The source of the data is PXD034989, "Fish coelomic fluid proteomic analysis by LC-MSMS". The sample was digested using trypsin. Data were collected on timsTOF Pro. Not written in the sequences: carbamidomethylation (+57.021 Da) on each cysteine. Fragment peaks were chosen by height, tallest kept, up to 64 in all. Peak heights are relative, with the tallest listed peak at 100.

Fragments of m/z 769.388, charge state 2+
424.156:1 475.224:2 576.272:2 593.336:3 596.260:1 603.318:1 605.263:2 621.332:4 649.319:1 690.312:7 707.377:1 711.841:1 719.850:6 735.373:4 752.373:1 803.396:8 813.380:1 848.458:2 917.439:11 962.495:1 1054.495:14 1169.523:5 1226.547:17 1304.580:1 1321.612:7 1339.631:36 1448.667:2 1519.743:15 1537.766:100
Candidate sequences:
#1 VVLGDHNLNTNEGR | 0.99
Mods: none
Matched intensity: 91%
Backbone bonds with an ion: 10 of 13
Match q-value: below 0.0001
Precursor neutral mass: 1536.761 Da
Peak annotations: 1537.77 [p]; 1339.63 [y12]; 1226.55 [y11]; 1054.50 [y9]; 917.44 [y8]; 803.40 [y7]; 1321.61 [y12-H2O]; 690.31 [y6]; 719.85 [y13^2+]; 1169.52 [y10]; 735.37 [b7]; 621.33 [b6]; 593.34 [a6]; 576.27 [y5]; 848.46 [b8]; 605.26 [y11-NH3^2+]; 475.22 [y4]; 603.32 [b6-H2O]; 707.38 [a7]; 962.50 [b9]; 424.16 [GDHN internal]